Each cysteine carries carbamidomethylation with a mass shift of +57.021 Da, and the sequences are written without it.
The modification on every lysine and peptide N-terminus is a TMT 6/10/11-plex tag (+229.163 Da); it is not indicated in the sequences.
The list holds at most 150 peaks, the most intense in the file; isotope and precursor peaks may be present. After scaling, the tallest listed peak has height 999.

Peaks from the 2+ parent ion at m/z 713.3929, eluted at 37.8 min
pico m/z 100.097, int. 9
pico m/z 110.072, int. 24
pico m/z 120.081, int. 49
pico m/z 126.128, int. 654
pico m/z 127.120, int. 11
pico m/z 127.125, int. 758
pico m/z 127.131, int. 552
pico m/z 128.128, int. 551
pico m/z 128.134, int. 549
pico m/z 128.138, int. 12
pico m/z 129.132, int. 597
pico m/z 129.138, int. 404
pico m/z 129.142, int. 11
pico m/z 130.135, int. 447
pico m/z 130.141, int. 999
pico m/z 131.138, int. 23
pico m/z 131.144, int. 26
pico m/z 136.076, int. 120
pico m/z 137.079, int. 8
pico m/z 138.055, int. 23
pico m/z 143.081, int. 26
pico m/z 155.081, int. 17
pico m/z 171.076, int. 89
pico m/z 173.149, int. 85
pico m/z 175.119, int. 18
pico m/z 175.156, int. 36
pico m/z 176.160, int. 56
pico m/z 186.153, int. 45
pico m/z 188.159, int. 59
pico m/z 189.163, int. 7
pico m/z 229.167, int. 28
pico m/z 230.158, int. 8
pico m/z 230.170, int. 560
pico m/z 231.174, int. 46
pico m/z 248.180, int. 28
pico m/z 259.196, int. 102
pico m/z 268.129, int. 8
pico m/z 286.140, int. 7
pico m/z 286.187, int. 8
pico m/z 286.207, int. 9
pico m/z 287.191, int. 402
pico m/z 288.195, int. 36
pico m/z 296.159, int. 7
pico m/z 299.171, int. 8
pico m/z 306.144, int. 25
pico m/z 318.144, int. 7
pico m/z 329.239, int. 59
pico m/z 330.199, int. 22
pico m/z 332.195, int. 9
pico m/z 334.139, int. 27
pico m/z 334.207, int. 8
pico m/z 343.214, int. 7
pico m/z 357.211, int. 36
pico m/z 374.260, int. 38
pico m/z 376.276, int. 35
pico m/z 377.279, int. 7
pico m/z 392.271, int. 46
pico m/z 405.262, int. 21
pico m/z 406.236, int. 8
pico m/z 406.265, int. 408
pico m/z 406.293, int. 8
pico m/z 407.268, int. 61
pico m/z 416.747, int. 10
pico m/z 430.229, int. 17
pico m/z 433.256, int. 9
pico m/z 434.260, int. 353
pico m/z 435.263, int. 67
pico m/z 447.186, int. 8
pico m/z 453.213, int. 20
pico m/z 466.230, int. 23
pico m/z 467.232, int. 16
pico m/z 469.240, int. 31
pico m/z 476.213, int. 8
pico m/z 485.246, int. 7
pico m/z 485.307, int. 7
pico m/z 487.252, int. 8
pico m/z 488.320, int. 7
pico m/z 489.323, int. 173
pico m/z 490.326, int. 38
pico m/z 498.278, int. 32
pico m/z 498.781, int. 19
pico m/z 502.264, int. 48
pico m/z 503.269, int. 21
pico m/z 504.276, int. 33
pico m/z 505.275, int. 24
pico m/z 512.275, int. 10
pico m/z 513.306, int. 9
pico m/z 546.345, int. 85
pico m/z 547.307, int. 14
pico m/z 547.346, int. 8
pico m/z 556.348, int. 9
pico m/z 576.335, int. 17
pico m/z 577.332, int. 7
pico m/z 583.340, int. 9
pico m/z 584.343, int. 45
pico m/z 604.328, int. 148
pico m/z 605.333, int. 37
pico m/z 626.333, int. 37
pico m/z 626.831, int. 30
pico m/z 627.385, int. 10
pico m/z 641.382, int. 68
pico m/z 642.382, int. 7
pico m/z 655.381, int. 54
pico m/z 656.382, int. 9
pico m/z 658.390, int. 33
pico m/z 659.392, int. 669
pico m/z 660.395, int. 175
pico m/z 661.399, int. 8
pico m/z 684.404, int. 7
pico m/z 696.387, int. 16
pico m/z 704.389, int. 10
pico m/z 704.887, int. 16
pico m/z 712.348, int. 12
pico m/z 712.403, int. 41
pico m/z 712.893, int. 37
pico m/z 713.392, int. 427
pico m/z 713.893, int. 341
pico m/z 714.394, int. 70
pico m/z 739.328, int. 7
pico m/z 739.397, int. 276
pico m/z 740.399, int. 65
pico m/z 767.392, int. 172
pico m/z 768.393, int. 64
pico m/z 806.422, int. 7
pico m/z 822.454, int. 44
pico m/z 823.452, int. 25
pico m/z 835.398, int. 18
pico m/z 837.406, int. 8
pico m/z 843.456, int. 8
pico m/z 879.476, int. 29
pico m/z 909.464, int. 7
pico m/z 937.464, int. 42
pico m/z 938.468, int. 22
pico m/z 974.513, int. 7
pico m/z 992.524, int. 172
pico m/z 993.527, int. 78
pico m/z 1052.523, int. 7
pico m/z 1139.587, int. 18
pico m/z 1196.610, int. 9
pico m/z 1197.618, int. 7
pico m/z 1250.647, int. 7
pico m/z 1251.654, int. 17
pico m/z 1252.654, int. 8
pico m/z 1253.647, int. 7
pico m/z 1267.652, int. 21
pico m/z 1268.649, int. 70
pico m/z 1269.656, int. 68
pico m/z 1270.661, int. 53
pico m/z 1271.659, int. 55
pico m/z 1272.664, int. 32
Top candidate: GFP[Oxidation]GYP[Oxidation]GP[Oxidation]K (very likely)
Formula: C61[13C]8H102N12[15N]2O18 | Theoretical neutral mass: 1424.7706 Da | Share of listed intensity explained: 86% | From protein: Collagen alpha-3(VI) chain (COL6A3, P12111) | Location: 2314-2322 | Organism: Homo sapiens | Neutral mass: 1424.771 Da | Residues the ladder does not order: none
Assigned peaks: 130.141 is reporter | 127.125 is reporter | 659.392 is y4 | 126.128 is reporter | 129.132 is reporter | 230.170 is tag ion | 127.131 is reporter | 128.128 is reporter | 128.134 is reporter | 130.135 is reporter | 713.392 is precursor 2+ | 406.265 is a2 | 129.138 is reporter | 287.191 is b1 | 434.260 is b2 | 713.893 is precursor 2+ 13C | 739.397 is a5 | 660.395 is y4 13C | 489.323 is y2 | 767.392 is b5 | 992.524 is y7 | 604.328 is b4 | 136.076 is imm Y | 259.196 is a1 | 171.076 is int. P[Oxidation]G | 546.345 is y3 | 993.527 is y7 13C | 714.394 is precursor 2+ 13C2 | 641.382 is y4-H2O | 435.263 is b2 13C | 740.399 is a5 13C | 768.393 is b5 13C | 407.268 is a2 13C | 120.081 is imm F | 231.174 is tag ion 13C | 822.454 is y5 | 937.464 is b7 | 490.326 is y2 13C | 605.333 is b4 13C | 288.195 is b1 13C | 376.276 is y1 | 879.476 is y6 | 334.139 is int. P[Oxidation]GY | 131.144 is reporter | 143.081 is int. P[Oxidation]G-CO | 823.452 is y5 13C | 131.138 is reporter | 330.199 is y4 2+ | 938.468 is b7 13C | 1139.587 is y8 | 576.335 is a4 | 704.887 is precursor-H2O 2+ 13C | 547.307 is b3 | 128.138 is reporter | 127.120 is reporter | 129.142 is reporter | 704.389 is precursor-H2O 2+ | 137.079 is imm Y 13C | 661.399 is y4 13C2 | 547.346 is y3 13C | 447.186 is int. P[Oxidation]GYP[Oxidation] | 642.382 is y4-H2O 13C | 377.279 is y1 13C | 318.144 is int. FP[Oxidation]G | 909.464 is a7

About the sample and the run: Sample species: Homo sapiens. Sample details: run type: fraction series; material: corneal stroma tissue (surgical lenticule); clinical group: myopia; tmt channels: low myopia (3 pools) and high myopia (3 pools); fraction: fraction 11. Protease: trypsin. Fragmentation was carried out by HCD, with Q Exactive as the instrument.